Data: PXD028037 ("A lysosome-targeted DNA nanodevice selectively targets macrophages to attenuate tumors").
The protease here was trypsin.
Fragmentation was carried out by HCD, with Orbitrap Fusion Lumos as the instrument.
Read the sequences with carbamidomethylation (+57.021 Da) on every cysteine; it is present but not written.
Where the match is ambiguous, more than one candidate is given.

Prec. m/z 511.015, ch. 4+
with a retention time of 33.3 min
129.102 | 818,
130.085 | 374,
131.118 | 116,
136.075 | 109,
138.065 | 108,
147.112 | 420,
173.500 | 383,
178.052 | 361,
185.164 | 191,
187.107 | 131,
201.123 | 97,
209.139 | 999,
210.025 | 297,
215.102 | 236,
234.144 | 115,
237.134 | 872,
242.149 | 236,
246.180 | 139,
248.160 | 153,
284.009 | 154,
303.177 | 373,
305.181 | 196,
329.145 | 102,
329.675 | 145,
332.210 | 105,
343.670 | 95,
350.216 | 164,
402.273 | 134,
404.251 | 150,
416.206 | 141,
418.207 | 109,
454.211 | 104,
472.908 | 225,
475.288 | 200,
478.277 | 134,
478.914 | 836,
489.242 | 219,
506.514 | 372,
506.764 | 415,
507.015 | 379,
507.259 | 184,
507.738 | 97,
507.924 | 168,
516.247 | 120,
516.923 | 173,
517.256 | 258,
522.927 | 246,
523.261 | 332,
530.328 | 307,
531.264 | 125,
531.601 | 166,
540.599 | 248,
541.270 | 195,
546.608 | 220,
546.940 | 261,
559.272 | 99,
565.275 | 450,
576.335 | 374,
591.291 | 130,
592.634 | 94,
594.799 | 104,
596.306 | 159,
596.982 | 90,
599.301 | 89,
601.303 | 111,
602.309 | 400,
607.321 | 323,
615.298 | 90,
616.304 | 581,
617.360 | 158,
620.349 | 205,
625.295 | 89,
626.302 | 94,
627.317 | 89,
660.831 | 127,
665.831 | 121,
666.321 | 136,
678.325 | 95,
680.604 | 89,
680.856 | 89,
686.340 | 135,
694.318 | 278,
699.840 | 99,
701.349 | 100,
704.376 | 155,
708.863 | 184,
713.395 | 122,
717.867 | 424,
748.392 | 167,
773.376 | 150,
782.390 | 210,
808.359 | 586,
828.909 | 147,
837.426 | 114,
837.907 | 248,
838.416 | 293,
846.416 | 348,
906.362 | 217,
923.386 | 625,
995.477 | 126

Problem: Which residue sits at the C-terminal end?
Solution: The residue is lysine (K).

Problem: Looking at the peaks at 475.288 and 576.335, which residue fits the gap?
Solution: For a gap of 101.047, the match is threonine (T), with residue mass 101.048.

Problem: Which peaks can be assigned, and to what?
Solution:
- y(1), 147.112
- y(2), 248.160
- y(3), 305.181
- y(4), 404.251
- y(5), 475.288
- y(6), 576.335
- y(7), 713.395
- y(12)++, 591.291
- y(14)++, 717.867
- y(14)+++, 478.914
- y(15)++, 782.390
- y(16)++, 846.416
- y(17)+++, 602.309
- b(2), 237.134
- b(3), 350.216
- b(4), 478.277
- b(5), 607.321
- b(6), 704.376
- b(11)++, 616.304
- b(13)+++, 489.242
- b(14)+++, 522.927
- b(15)+++, 546.608
- y(1)-H2O, 129.102
- y(1)-NH3, 130.085
- y(13)-NH3++, 660.831
- y(14)-H2O++, 708.863
- y(15)-H2O++, 773.376
- y(16)-NH3++, 837.907
- b(3)-H2O, 332.210
- a(2), 209.139
- precursor-H2O++++, 506.514
- precursor-NH3++++, 506.764
- int IQ, 242.149
- precursor-NH3++++ 13C, 507.015
- b(14)+++ 13C, 523.261
- b(15)+++ 13C, 546.940
- y(16)-NH3++ 13C, 838.416

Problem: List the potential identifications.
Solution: HVIQEPRPCGGPHTAVGTK [0.99]
Apparently also in the isolation window: VDNEFDQR, 2+, precursor 511.73. Ions: b(2) 215.102, y(2) 303.177, b(3) 329.145, y(3) 418.207, y(4) 565.275, y(5) 694.318, y(6) 808.359, y(7) 923.386